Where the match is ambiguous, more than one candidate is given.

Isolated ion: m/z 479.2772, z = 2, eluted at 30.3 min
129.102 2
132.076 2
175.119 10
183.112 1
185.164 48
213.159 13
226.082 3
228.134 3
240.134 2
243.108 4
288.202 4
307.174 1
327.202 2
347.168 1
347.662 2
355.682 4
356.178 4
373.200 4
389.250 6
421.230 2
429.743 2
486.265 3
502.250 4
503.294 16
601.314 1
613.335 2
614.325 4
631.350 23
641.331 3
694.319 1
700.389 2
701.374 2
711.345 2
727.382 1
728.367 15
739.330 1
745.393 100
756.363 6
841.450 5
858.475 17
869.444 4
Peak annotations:
ion	m/z
y1 +R	175.12
y2 +L	288.20
y3 +T	389.25
y4 +N	503.29
y5 +Q	631.35
y6 +N	745.39
y6(2+)	373.20
y7 +L	858.48
y7(2+)	429.74
b2 +VL	213.16
b3 +N	327.20
y4-NH3	486.27
y5-H2O	613.34
y5-NH3	614.33
y5-H2O(2+)	307.17
y6-H2O	727.38
y6-NH3	728.37
y7-NH3	841.45
y7-NH3(2+)	421.23
a2	185.16
int(LN)	228.13
int(NQ)	243.11
First choice: VLNQNTLR (99%)
Mods: none | Explained intensity: 86% | Backbone bonds with an ion: 7 of 7 | Source protein: Exostosin-2 (EXT2, Q93063) | Protein positions: 159-166 | Organism: Homo sapiens | Residues the ladder does not order: none

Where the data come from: The sample analysed here came from Homo sapiens. Fragmentation technique: HCD.